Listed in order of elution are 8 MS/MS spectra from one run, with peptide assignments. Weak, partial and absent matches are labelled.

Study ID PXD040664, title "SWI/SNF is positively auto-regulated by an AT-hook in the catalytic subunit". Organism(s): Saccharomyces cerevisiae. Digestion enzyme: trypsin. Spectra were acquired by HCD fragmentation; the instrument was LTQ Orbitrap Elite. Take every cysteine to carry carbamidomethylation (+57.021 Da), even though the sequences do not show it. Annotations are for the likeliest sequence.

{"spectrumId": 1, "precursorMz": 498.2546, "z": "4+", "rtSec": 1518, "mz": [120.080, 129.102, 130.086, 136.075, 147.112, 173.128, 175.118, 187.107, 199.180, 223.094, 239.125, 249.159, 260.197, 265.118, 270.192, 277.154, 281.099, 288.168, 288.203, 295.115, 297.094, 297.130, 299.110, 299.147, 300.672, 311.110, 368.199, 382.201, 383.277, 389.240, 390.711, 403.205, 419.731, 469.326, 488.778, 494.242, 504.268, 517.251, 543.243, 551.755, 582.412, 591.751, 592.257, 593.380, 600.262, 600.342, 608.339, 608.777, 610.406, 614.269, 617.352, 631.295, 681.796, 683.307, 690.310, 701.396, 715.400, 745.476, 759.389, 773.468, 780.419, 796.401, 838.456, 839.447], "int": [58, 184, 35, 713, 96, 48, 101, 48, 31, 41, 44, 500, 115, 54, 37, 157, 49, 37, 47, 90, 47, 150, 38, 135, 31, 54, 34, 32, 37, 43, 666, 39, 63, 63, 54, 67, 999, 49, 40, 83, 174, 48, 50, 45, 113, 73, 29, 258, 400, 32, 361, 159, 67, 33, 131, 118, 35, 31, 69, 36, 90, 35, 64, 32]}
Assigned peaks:
136.075  immonium Y
175.118  y1
249.159  b4++
270.192  b2
383.277  b3
403.205  y3
494.242  y8++
517.251  y4
543.243  y9-NH3++
551.755  y9++
582.412  a5
593.380  b5-NH3
600.262  y10-NH3++
608.777  y10++
610.406  b5
614.269  y5-NH3
631.295  y5
681.796  y11-NH3++
690.310  y11++
745.476  a6
759.389  y6
773.468  b6
Sequence: RLLNLYNDNNKNNNNR via the M+1 peak [99%]
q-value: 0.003

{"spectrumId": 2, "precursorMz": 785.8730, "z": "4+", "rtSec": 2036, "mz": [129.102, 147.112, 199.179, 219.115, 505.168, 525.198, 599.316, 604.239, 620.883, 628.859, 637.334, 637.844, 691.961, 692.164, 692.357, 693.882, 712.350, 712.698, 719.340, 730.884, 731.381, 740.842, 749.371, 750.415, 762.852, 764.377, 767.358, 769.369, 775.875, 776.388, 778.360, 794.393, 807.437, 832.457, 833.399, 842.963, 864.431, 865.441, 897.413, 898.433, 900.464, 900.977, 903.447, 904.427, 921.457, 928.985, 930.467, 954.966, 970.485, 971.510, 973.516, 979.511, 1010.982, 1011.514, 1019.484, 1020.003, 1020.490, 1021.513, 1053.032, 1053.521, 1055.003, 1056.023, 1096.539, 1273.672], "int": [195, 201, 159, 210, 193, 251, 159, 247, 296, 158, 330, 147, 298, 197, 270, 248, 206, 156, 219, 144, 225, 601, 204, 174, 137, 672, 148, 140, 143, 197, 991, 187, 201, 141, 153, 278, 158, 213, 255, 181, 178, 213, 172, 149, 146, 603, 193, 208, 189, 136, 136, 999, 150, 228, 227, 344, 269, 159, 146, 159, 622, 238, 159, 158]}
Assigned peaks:
129.102  y1-H2O
147.112  y1
637.334  y11++
693.882  y12++
750.415  y13++
807.437  y14++
842.963  y15++
900.464  y16++
928.985  y17++
970.485  y18-H2O++
979.511  y18++
1273.672  y11
Sequence: MN[Deamidated]NEVSTSTSMTGDANLLEEGETSRPLKK [55%] or MNN[Deamidated]EVSTSTSMTGDANLLEEGETSRPLKK [25%] or MNNEVSTSTSMTGDANLLEEGETSRPLKK via the M+1 peak [5%]

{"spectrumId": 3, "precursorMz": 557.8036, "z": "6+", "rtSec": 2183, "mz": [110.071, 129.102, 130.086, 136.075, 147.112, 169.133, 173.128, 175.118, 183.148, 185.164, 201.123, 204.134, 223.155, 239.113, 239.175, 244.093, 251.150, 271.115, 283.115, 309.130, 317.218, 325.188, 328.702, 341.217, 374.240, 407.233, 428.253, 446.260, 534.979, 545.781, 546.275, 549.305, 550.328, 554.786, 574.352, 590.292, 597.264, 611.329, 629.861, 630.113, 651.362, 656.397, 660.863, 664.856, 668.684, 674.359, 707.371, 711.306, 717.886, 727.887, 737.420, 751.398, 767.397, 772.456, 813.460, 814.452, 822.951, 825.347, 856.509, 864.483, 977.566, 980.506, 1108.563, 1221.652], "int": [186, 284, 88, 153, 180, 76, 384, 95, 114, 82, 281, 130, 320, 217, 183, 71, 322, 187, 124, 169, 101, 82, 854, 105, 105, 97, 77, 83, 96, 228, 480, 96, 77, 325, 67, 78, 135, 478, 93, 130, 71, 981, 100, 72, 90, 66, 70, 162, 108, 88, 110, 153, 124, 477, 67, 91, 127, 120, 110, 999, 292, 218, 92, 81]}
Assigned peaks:
110.071  immonium H
129.102  y1-H2O
130.086  y1-NH3
136.075  immonium Y
147.112  y1
239.113  b2
317.218  y3
325.188  internal PLN
341.217  internal VLQ
428.253  y4-H2O
446.260  y4
545.781  y9-H2O++
546.275  y9-NH3++
554.786  y9++
574.352  y5
597.264  b5
611.329  y10++
660.863  y11++
674.359  b18+++
707.371  b19+++
711.306  b6
717.886  y12++
737.420  y6
822.951  y14++
825.347  b7
980.506  y8
1108.563  y9
1221.652  y10
Sequence: THTEQNNPPKPQKPVPLNVLQDQYKEGIK via the M+1 peak [95%]
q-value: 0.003

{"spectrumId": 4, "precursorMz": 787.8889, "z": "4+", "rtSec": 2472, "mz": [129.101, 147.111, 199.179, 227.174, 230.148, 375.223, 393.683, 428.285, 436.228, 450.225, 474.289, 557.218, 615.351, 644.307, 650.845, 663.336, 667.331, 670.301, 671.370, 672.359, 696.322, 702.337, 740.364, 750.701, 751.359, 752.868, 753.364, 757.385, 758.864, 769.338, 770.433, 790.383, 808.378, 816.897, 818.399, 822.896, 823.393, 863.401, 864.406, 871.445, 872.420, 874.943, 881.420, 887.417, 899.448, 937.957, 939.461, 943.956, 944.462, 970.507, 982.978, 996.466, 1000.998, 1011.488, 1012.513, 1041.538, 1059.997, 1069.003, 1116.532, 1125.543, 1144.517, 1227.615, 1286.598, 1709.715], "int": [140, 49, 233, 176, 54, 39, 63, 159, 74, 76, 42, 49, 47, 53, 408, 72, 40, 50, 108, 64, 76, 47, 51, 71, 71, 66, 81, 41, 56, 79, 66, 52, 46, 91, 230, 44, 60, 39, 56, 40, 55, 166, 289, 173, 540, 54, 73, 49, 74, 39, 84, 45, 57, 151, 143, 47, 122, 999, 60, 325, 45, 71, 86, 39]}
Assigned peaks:
129.101  y1-H2O
147.111  y1
199.179  internal II-CO
227.174  internal II
230.148  b2
393.683  b7++
428.285  y4
450.225  b8++
671.370  y6
740.364  y14++
750.701  b22+++
769.338  b7-NH3
770.433  y7
818.399  y16++
871.445  a8
874.943  y17++
881.420  b8-H2O
899.448  b8
939.461  y18++
970.507  y9
982.978  y19++
1011.488  y20++
1012.513  b9
1041.538  y10
1059.997  y21-H2O++
1069.003  y21++
1116.532  b22-H2O++
1125.543  b22++
1227.615  y12
Sequence: TKSPEENIIN[Deamidated]GSEIGVDHGEAAEVNEPLAK [99%]
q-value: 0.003

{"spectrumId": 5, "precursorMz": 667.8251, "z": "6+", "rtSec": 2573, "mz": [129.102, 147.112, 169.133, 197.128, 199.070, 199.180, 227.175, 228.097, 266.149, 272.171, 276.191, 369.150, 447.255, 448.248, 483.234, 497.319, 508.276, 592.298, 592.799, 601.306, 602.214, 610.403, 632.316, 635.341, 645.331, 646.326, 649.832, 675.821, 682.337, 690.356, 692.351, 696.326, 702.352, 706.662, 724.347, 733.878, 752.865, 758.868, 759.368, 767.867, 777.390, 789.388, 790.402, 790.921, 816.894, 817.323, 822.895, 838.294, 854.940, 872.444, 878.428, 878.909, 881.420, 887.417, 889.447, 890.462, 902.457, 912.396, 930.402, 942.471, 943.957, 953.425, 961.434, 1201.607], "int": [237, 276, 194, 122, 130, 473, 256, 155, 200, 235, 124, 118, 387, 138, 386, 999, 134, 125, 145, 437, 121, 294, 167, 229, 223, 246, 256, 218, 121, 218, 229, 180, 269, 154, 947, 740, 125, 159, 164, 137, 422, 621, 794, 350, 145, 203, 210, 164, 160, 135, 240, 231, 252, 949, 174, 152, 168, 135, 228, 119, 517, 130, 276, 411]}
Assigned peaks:
266.149  internal PPA
272.171  y2
483.234  y12+++
497.319  y4
508.276  internal PPALE
592.298  b11-H2O++
592.799  b11-NH3++
601.306  b11++
610.403  y5
649.832  b12++
675.821  y11++
692.351  y12-CH4SO++
706.662  y19+++
724.347  y12++
733.878  b14++
767.867  y13++
854.940  b16++
889.447  b17-H2O++
961.434  y17++
1201.607  b11
Sequence: KVKLEGSENSEPPALESSPVTGDNSPSEDFM[Oxidation]DIPKPR via the M+2 peak [85%]
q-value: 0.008

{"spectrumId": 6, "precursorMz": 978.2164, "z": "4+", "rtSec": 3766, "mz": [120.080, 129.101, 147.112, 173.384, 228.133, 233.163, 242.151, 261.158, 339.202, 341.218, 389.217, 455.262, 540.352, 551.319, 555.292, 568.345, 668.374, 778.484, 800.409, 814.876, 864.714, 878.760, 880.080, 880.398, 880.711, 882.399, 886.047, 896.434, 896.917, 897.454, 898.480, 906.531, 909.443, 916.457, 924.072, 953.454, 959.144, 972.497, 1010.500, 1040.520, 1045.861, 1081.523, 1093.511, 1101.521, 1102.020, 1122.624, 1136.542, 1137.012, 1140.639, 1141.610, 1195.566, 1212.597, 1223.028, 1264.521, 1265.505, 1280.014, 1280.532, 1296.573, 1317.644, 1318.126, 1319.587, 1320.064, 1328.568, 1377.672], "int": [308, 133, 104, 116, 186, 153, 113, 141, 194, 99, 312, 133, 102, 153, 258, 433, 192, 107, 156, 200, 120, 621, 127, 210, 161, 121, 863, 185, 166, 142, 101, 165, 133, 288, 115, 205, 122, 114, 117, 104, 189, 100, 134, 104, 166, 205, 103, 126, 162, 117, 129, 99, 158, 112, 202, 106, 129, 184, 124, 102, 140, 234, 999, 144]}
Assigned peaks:
120.080  immonium F
129.101  y1-H2O
147.112  y1
228.133  b2
339.202  internal PLQ
341.218  b3
389.217  internal LQF
455.262  b4
540.352  a5
551.319  b5-NH3
568.345  b5
778.484  b7
886.047  y25+++
906.531  b8
909.443  y8
1010.500  y9
1081.523  y10
1122.624  b10-H2O
1140.639  b10
1195.566  y11
1296.573  y25-CH4SO++
1320.064  y25-NH3++
1328.568  y25++
Sequence: LNLNLPLQFSLPN[Deamidated]GDNSTTTNTDQNNATM[Oxidation]GEETAKK via the M+1 peak [40%] or LNLNLPLQFSLPN[Deamidated]GDNSTTTNTDQN[Deamidated]NATM[Oxidation]GEETAKK [10%] or LNLNLPLQFSLPN[Deamidated]GDN[Deamidated]STTTNTDQNNATM[Oxidation]GEETAKK [10%] or LNLNLPLQFSLPN[Deamidated]GDNSTTTN[Deamidated]TDQNNATM[Oxidation]GEETAKK [10%]

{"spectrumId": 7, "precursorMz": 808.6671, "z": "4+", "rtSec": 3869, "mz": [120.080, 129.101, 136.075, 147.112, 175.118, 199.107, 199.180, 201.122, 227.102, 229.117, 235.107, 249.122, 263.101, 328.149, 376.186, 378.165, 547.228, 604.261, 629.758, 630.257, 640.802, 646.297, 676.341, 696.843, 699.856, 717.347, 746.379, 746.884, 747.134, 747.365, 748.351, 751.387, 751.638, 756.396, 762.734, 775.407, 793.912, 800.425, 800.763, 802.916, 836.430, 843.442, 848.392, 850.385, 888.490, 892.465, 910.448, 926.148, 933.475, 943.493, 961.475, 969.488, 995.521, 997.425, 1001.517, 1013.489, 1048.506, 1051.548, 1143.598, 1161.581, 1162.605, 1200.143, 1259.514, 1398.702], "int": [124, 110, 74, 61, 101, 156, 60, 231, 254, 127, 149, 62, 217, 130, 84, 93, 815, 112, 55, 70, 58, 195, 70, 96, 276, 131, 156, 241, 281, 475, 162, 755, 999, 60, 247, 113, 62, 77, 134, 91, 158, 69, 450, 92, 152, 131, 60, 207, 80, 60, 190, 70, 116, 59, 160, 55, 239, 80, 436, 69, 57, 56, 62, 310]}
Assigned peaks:
120.080  immonium F
129.101  y1-H2O
136.075  immonium Y
147.112  y1
201.122  a2
229.117  b2
328.149  internal PET
378.165  internal ETF
604.261  internal PETFE
676.341  internal PQAHEI
699.856  y11++
717.347  internal PETFEI
751.387  y25++++
751.638  y25++++ isotope
756.396  y12++
762.734  y19+++
800.425  y20+++
800.763  y20+++ isotope
836.430  y6
843.442  y21+++
892.465  y22+++
926.148  y23+++
995.521  y16++
1001.517  y25+++
1051.548  y8
1143.598  y19++
1200.143  y20++
1398.702  y11
Sequence: VEPETFEIPQAHEIVIPSYSKWFNLEK via the M+1 peak [90%]
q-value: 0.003

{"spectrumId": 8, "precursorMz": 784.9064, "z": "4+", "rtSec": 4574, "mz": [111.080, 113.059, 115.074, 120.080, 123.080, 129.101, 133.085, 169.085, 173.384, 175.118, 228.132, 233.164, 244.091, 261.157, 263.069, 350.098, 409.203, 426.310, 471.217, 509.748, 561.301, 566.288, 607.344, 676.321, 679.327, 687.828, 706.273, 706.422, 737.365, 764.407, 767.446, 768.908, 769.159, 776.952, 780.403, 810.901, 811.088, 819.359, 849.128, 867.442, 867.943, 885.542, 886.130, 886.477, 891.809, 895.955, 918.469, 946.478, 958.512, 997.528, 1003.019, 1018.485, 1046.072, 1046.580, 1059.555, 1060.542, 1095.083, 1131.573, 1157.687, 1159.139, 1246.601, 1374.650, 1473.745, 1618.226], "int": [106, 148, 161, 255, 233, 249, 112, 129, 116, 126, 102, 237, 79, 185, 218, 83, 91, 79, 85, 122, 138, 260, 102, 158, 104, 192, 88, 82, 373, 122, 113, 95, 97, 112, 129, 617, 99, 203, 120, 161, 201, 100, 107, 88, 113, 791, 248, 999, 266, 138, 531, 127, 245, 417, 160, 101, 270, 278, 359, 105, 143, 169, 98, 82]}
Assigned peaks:
120.080  immonium F
175.118  y1
228.132  internal VQ
244.091  internal QD
263.069  b2
350.098  b3
426.310  internal IKAL
509.748  b9++
561.301  y5
566.288  b10++
676.321  y6
679.327  y12-NH3++
687.828  y12++
706.273  b6
737.365  y13++
780.403  precursor-NH3++++
810.901  y14++
819.359  b7
849.128  y23+++
867.442  y15++
867.943  y15++ isotope
891.809  y24+++
895.955  y16++
918.469  y8
946.478  y17++
958.512  y26+++
1003.019  b18++
1018.485  b9
1059.555  y19++
1095.083  y20++
1131.573  b10
1159.139  y21++
1246.601  y11
1374.650  y12
1473.745  y13
Sequence: M[Oxidation]DSLQDIKALLTGLFVQDNVNKDAVTDR via the M+1 peak [99%]
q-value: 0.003